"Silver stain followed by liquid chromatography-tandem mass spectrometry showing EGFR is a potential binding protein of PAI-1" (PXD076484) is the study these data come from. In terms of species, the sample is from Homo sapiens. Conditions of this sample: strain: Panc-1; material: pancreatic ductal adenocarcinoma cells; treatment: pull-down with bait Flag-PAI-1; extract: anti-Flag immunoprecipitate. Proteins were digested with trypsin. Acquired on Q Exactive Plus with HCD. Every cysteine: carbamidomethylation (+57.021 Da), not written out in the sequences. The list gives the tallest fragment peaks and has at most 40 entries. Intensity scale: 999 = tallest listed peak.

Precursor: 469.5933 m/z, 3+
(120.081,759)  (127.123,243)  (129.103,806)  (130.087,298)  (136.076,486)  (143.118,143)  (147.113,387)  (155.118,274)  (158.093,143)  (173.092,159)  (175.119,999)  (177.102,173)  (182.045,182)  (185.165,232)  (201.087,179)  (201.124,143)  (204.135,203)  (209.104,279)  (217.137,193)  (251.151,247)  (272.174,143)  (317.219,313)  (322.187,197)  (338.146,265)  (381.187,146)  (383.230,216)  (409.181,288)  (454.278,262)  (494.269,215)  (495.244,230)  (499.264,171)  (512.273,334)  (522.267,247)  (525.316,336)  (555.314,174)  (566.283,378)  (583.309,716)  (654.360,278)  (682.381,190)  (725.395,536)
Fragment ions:
mz,ion
127.123,a1
129.103,y1-H2O
130.087,y1-NH3
147.113,y1
155.118,b1
173.092,int(EA-CO)
201.087,int(EA)
204.135,y2
209.104,int(AH)
251.151,int(HL)
317.219,y3
322.187,int(AHL)
338.146,int(EAH)
383.230,b3
409.181,int(AEAH)
454.278,y4
495.244,b4-NH3
512.273,b4
525.316,y5
555.314,a5
566.283,b5-NH3
583.309,b5
654.360,y6
682.381,b6
725.395,y7
Plausible peptides: {"[Delta:H(2)C(2)]-KLDEAVAEAHLGK": "90%"}
Modifications: an acetaldehyde adduct on the N-terminus
Calculated monoisotopic mass: 1405.7565 Da
Precursor mass error: +1.1 ppm
Share of listed intensity explained: 64%
Bond coverage: 11 of 12
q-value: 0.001
Taxon: Homo sapiens
Precursor neutral mass: 1405.758 Da